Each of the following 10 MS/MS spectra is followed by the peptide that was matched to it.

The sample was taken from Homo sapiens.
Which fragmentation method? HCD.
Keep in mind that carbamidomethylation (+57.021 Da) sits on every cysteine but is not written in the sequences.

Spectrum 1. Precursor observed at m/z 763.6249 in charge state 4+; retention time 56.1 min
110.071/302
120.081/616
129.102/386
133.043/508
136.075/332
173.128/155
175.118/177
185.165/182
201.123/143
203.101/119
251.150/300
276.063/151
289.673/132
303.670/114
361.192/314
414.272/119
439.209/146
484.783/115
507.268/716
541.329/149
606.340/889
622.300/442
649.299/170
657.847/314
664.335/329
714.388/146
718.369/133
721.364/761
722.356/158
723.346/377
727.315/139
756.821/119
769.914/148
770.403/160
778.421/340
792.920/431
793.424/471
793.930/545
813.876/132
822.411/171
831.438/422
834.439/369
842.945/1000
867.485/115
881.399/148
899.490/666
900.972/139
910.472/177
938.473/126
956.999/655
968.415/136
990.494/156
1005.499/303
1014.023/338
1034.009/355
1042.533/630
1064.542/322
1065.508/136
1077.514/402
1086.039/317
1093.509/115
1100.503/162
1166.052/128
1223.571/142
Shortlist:
1. HIQQVDCSGNDLEQ(deam)LHIKVTSLCSRI (confidence 0.90)
Matched intensity: 53%
Bond coverage: 11 of 25
What each peak is: {"778.421": "y(13)++", "842.945": "y(14)++", "899.490": "y(15)++", "956.999": "y(16)++", "1014.023": "y(17)++", "1042.533": "y(18)++", "1086.039": "y(19)++", "1166.052": "y(20)++", "1223.571": "y(21)++", "251.150": "b(2)", "507.268": "b(4)", "606.340": "b(5)", "303.670": "b(5)++", "721.364": "b(6)", "361.192": "b(6)++", "881.399": "b(7)", "968.415": "b(8)", "718.369": "y(6)-NH3", "769.914": "y(13)-NH3++", "834.439": "y(14)-NH3++", "1005.499": "y(17)-NH3++", "1034.009": "y(18)-NH3++", "173.128": "internal VT-CO", "201.123": "internal VT", "276.063": "internal DC", "110.071": "imm H", "133.043": "imm C(cam)"}

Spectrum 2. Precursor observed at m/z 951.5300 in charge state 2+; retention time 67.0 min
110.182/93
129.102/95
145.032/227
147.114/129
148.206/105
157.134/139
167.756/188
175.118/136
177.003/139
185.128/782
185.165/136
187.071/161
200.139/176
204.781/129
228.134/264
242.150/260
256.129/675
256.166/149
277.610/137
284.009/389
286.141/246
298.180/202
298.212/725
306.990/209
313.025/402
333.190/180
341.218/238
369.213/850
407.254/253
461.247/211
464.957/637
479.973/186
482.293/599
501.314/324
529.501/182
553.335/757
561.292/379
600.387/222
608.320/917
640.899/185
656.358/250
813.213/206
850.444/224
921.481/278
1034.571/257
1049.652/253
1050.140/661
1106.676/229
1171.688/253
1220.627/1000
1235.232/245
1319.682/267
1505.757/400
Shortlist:
1. LALVGEVGELAELFQWK (confidence 0.90)
Matched intensity: 36%
Bond coverage: 12 of 16
What each peak is: {"147.114": "y(1)", "333.190": "y(2)", "461.247": "y(3)", "608.320": "y(4)", "850.444": "y(6)", "921.481": "y(7)", "1034.571": "y(8)", "1220.627": "y(10)", "1319.682": "y(11)", "1505.757": "y(13)", "185.128": "b(2)", "298.212": "b(3)", "129.102": "y(1)-H2O", "157.134": "a(2)", "286.141": "internal VGE", "341.218": "internal ALVG"}

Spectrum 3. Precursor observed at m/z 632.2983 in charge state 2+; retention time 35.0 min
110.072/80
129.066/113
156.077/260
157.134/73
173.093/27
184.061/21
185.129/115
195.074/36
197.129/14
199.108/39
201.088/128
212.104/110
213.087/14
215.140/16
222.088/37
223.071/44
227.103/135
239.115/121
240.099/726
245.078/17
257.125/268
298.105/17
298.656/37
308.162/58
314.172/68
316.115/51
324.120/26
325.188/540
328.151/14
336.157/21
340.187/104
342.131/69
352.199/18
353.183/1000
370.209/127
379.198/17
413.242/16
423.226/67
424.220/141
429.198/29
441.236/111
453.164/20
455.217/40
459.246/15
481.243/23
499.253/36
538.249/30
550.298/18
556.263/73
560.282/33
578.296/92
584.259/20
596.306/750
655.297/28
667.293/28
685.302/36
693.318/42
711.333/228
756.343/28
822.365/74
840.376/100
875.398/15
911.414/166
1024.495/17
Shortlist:
1. (pyro)-QQIAEDPELTH (confidence 0.99)
Matched intensity: 90%
Bond coverage: 9 of 10
What each peak is: {"156.077": "y(1)", "257.125": "y(2)", "370.209": "y(3)", "499.253": "y(4)", "596.306": "y(5)", "298.656": "y(5)++", "711.333": "y(6)", "840.376": "y(7)", "911.414": "y(8)", "1024.495": "y(9)", "240.099": "b(2)", "353.183": "b(3)", "424.220": "b(4)", "239.115": "y(2)-H2O", "352.199": "y(3)-H2O", "481.243": "y(4)-H2O", "578.296": "y(5)-H2O", "693.318": "y(6)-H2O", "822.365": "y(7)-H2O", "222.088": "b(2)-H2O", "223.071": "b(2)-NH3", "336.157": "b(3)-NH3", "212.104": "a(2)", "325.188": "a(3)", "157.134": "internal IA-CO", "173.093": "internal AE-CO", "185.129": "internal IA", "197.129": "internal LT-H2O", "199.108": "internal PE-CO", "201.088": "internal AE", "213.087": "internal DP", "215.140": "internal LT", "227.103": "internal PE", "245.078": "internal ED", "298.105": "internal AED-H2O", "314.172": "internal IAE", "316.115": "internal AED", "324.120": "internal EDP-H2O", "340.187": "internal PEL", "342.131": "internal EDP", "429.198": "internal IAED", "441.236": "internal PELT", "455.217": "internal DPEL", "110.072": "imm H"}

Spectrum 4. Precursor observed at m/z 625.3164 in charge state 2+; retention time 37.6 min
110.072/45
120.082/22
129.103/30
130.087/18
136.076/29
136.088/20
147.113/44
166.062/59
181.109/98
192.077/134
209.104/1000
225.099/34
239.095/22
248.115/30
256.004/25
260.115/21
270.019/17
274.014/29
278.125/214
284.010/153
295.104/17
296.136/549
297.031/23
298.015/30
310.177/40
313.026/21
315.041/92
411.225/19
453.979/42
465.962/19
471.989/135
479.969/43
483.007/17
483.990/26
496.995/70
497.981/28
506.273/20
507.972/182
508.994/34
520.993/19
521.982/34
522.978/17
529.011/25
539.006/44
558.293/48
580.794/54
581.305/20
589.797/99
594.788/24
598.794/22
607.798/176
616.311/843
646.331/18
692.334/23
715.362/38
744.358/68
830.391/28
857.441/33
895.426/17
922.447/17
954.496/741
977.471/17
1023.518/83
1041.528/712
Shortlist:
1. AHSPIGEFTYK (confidence 0.99)
Matched intensity: 73%
Bond coverage: 9 of 10
What each peak is: {"147.113": "y(1)", "310.177": "y(2)", "411.225": "y(3)", "558.293": "y(4)", "744.358": "y(6)", "857.441": "y(7)", "954.496": "y(8)", "1041.528": "y(9)", "589.797": "y(10)++", "209.104": "b(2)", "296.136": "b(3)", "506.273": "b(5)", "692.334": "b(7)", "129.103": "y(1)-H2O", "130.087": "y(1)-NH3", "1023.518": "y(9)-H2O", "580.794": "y(10)-H2O++", "278.125": "b(3)-H2O", "922.447": "b(9)-H2O", "181.109": "a(2)", "616.311": "parent-H2O++", "225.099": "internal HS", "110.072": "imm H", "120.082": "imm F", "136.076": "imm Y"}

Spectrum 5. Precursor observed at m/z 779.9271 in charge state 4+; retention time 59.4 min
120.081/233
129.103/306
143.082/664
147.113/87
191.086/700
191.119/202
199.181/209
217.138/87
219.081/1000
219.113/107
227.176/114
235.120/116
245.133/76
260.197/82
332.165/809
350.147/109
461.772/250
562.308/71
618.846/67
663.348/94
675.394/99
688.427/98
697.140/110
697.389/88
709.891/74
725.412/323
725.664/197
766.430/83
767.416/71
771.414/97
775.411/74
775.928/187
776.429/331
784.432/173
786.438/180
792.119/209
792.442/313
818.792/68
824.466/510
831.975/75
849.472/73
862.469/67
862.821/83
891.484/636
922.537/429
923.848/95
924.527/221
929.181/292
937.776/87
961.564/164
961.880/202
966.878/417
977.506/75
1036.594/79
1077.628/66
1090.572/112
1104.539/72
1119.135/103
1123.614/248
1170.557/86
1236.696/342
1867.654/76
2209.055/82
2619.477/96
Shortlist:
1. SMLLSNPHDLSLLKERN(deam)PPLAEALLSGSL (confidence 0.85)
2. anything else (confidence 0.15)
Matched intensity: 57%
Bond coverage: 9 of 28
What each peak is: {"784.432": "y(15)++", "961.564": "y(18)++", "1119.135": "y(21)++", "792.119": "y(22)+++", "824.466": "y(23)+++", "862.469": "y(24)+++", "891.484": "y(25)+++", "929.181": "y(26)+++", "697.140": "y(26)++++", "966.878": "y(27)+++", "725.412": "y(27)++++", "219.081": "b(2)", "332.165": "b(3)", "775.411": "b(14)++", "771.414": "y(8)-H2O", "775.928": "y(15)-NH3++", "766.430": "b(14)-H2O++", "191.086": "a(2)", "199.181": "internal LL-CO", "217.138": "internal ML-CO", "227.176": "internal LL", "235.120": "internal PH", "245.133": "internal ML", "350.147": "internal PHD", "663.348": "internal PHDLSL", "697.389": "y(26)++++ M+1", "725.664": "y(27)++++ M+1", "776.429": "y(15)-NH3++ M+1"}

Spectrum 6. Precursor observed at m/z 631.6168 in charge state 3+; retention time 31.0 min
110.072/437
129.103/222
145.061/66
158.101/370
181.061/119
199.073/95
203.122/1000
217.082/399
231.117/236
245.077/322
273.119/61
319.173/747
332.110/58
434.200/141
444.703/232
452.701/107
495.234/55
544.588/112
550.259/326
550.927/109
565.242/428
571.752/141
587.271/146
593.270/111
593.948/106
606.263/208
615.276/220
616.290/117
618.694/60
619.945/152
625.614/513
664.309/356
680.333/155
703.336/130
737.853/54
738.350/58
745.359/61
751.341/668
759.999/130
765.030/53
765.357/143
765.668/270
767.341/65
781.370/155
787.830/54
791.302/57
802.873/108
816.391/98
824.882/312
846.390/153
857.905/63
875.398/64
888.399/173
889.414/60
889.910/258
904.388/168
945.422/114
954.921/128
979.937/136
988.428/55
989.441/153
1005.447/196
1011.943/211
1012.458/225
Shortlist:
1. DESSDKEITHSVMDSGR (confidence 0.99)
Matched intensity: 68%
Bond coverage: 14 of 16
What each peak is: {"319.173": "y(3)", "434.200": "y(4)", "565.242": "y(5)", "664.309": "y(6)", "751.341": "y(7)", "888.399": "y(8)", "444.703": "y(8)++", "989.441": "y(9)", "495.234": "y(9)++", "616.290": "y(11)++", "680.333": "y(12)++", "737.853": "y(13)++", "781.370": "y(14)++", "824.882": "y(15)++", "550.259": "y(15)+++", "889.414": "y(16)++", "593.270": "y(16)+++", "245.077": "b(2)", "332.110": "b(3)", "791.302": "b(7)", "904.388": "b(8)", "452.701": "b(8)++", "1005.447": "b(9)", "571.752": "b(10)++", "615.276": "b(11)++", "787.830": "b(14)++", "606.263": "b(11)-H2O++", "217.082": "a(2)", "625.614": "parent-H2O+++", "145.061": "internal SG", "203.122": "internal VM-CO", "231.117": "internal VM", "110.072": "imm H", "738.350": "y(13)++ M+1"}

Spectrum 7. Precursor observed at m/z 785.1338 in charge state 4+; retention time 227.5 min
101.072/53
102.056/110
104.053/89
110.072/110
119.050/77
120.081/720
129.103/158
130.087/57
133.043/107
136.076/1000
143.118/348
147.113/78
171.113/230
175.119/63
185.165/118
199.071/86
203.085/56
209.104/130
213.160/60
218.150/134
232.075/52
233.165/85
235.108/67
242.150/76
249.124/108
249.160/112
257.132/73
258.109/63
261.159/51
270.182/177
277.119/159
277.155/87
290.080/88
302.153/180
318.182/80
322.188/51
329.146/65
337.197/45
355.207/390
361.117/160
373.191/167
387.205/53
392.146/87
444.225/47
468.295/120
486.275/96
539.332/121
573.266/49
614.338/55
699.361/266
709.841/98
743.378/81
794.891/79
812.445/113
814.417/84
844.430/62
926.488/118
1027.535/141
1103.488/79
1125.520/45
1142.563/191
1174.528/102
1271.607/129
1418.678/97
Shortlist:
1. AVMALQEACEAYLVGLFEDTNLCAIHAK (confidence 0.99)
Matched intensity: 95%
Bond coverage: 23 of 27
What each peak is: {"147.113": "y(1)", "218.150": "y(2)", "355.207": "y(3)", "468.295": "y(4)", "539.332": "y(5)", "699.361": "y(6)", "812.445": "y(7)", "926.488": "y(8)", "1027.535": "y(9)", "1142.563": "y(10)", "1271.607": "y(11)", "1418.678": "y(12)", "709.841": "y(12)++", "794.891": "y(14)++", "844.430": "y(15)++", "171.113": "b(2)", "302.153": "b(3)", "373.191": "b(4)", "486.275": "b(5)", "614.338": "b(6)", "743.378": "b(7)", "814.417": "b(8)", "1103.488": "b(10)", "1174.528": "b(11)", "129.103": "y(1)-H2O", "130.087": "y(1)-NH3", "337.197": "y(3)-H2O", "143.118": "a(2)", "185.165": "internal LV-CO", "203.085": "internal MA", "209.104": "internal HA", "213.160": "internal LV", "232.075": "internal AC", "233.165": "internal LF-CO", "235.108": "internal AY", "242.150": "internal LQ", "249.124": "internal FE-CO", "249.160": "internal YL-CO", "258.109": "internal QE", "261.159": "internal LF", "270.182": "internal LVG", "277.119": "internal FE", "277.155": "internal YL", "290.080": "internal CE", "318.182": "internal GLF", "322.188": "internal AIH", "329.146": "internal QEA", "361.117": "internal EAC", "392.146": "internal FED", "444.225": "internal MALQ", "101.072": "imm Q", "102.056": "imm E", "104.053": "imm M", "110.072": "imm H", "120.081": "imm F", "133.043": "imm C(cam)", "136.076": "imm Y"}

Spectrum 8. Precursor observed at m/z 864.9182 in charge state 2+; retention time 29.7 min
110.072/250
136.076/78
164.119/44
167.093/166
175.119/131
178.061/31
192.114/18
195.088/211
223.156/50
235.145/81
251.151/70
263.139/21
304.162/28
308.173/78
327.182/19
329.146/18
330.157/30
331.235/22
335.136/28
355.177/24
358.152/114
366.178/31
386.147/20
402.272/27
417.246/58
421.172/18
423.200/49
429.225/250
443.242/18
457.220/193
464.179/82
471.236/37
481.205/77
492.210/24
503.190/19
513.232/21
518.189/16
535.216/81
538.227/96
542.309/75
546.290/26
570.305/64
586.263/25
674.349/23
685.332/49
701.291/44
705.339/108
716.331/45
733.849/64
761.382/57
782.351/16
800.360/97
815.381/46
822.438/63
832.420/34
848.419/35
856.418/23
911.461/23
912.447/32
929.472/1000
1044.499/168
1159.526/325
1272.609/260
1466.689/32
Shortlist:
1. VYGHLDDPASQEIER (confidence 0.99)
Matched intensity: 84%
Bond coverage: 14 of 14
What each peak is: {"175.119": "y(1)", "304.162": "y(2)", "417.246": "y(3)", "546.290": "y(4)", "674.349": "y(5)", "761.382": "y(6)", "832.420": "y(7)", "929.472": "y(8)", "1044.499": "y(9)", "1159.526": "y(10)", "1272.609": "y(11)", "705.339": "y(12)++", "1466.689": "y(13)", "733.849": "y(13)++", "815.381": "y(14)++", "263.139": "b(2)", "457.220": "b(4)", "570.305": "b(5)", "685.332": "b(6)", "800.360": "b(7)", "911.461": "y(8)-H2O", "912.447": "y(8)-NH3", "782.351": "b(7)-H2O", "235.145": "a(2)", "429.225": "a(4)", "542.309": "a(5)", "167.093": "internal GH-CO", "195.088": "internal GH", "223.156": "internal HL-CO", "251.151": "internal HL", "308.173": "internal GHL", "358.152": "internal YGH", "366.178": "internal HLD", "423.200": "internal GHLD", "471.236": "internal YGHL", "481.205": "internal HLDD", "513.232": "internal PASQE", "110.072": "imm H", "136.076": "imm Y"}

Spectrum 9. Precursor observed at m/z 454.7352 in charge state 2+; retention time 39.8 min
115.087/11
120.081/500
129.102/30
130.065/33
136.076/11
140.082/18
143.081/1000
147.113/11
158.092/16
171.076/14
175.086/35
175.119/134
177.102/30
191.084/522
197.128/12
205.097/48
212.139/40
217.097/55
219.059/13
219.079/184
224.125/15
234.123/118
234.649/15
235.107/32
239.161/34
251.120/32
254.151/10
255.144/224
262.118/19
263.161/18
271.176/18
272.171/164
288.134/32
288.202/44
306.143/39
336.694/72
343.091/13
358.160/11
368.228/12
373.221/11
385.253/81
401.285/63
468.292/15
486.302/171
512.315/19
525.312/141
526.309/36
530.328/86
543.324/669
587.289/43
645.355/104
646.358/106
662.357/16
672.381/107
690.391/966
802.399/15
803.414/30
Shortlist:
1. SMFGTLPR (confidence 0.99)
Matched intensity: 66%
Bond coverage: 6 of 7
What each peak is: {"175.119": "y(1)", "272.171": "y(2)", "385.253": "y(3)", "486.302": "y(4)", "543.324": "y(5)", "690.391": "y(6)", "219.079": "b(2)", "158.092": "y(1)-NH3", "255.144": "y(2)-NH3", "368.228": "y(3)-NH3", "468.292": "y(4)-H2O", "234.649": "y(4)-H2O++", "525.312": "y(5)-H2O", "263.161": "y(5)-H2O++", "672.381": "y(6)-H2O", "336.694": "y(6)-H2O++", "803.414": "y(7)-H2O", "191.084": "a(2)", "177.102": "internal FG-CO", "205.097": "internal FG", "288.134": "internal FGT-H2O", "306.143": "internal FGT", "120.081": "imm F"}

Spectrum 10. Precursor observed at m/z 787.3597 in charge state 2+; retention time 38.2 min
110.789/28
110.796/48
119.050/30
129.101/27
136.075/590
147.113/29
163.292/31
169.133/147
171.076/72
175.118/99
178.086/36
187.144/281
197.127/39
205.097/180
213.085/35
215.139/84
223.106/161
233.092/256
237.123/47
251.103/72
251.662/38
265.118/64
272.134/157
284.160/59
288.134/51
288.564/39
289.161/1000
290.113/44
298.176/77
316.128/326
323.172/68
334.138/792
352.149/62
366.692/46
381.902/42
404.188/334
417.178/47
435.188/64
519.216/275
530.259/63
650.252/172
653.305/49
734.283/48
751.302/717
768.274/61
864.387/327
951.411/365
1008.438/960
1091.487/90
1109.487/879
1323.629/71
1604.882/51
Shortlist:
1. YSTLTGSLTMDDNR (confidence 0.99)
Matched intensity: 80%
Bond coverage: 12 of 13
What each peak is: {"175.118": "y(1)", "289.161": "y(2)", "404.188": "y(3)", "519.216": "y(4)", "650.252": "y(5)", "751.302": "y(6)", "864.387": "y(7)", "951.411": "y(8)", "1008.438": "y(9)", "1109.487": "y(10)", "1323.629": "y(12)", "251.103": "b(2)", "352.149": "b(3)", "272.134": "y(2)-NH3", "653.305": "y(12)-H2O++", "233.092": "b(2)-H2O", "334.138": "b(3)-H2O", "223.106": "a(2)", "187.144": "internal TL-CO", "197.127": "internal TL-H2O", "215.139": "internal TL", "136.075": "imm Y"}